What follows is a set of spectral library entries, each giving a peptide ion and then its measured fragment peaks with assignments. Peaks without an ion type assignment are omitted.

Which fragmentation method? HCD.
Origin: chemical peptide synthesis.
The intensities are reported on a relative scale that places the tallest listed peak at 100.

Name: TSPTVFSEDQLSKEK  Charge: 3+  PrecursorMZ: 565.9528
120.081|44.56 imm F
129.102|37.33 y1-18
130.086|11.16 y1-17
147.113|15.56 y1
157.097|5.92 int SP-28
161.092|100.00 a2
171.077|3.65 b2-18
171.113|41.53 int PT-28
173.129|40.06 int TV-28
181.097|53.61 int PT-18
183.113|7.81 int TV-18
185.092|3.84 int SP
189.087|51.95 b2
199.108|47.63 int PT
201.123|23.18 int TV
207.113|7.49 int FS-28
216.134|13.72 int SK
219.149|17.57 int VF-28
235.108|8.01 int FS
244.093|11.47 int DQ
247.144|7.65 int VF
258.145|19.80 a3
268.130|7.71 b3-18
276.155|20.68 y2
280.165|39.16 int PTV-18
286.141|4.05 b3
298.176|25.95 int PTV
327.167|3.84 int SKE-18
332.108|7.67 int SED
345.178|8.54 int SKE
386.240|3.74 y3-18
404.251|20.87 y3
424.227|8.05 y7^2+
458.262|7.06 int LSKE
460.167|4.87 int SEDQ
473.273|6.82 y4-18
479.175|6.87 int FSED
479.745|4.01 y8-18^2+
491.282|62.16 y4
503.263|6.41 y13^3+
523.262|4.34 y9-18^2+
532.269|23.41 y9^2+
586.355|4.47 y5-18
596.795|5.09 y10-18^2+
597.298|6.81 y10-18^2+ isotope
604.367|36.35 y5
605.800|39.70 y10^2+
655.335|13.35 y11^2+
661.315|7.20 int PTVFSE
705.858|11.35 y12^2+
710.858|4.41 b13^2+
715.398|20.98 y6-17
732.427|17.97 y6
754.386|10.69 y13^2+
847.452|23.93 y7
958.483|5.06 y8-18
976.495|16.81 y8
1045.525|4.32 y9-18
1063.526|51.51 y9
1192.584|7.57 y10-18
1210.594|44.58 y10
1309.666|13.38 y11
1410.705|7.74 y12
ID confidence: very high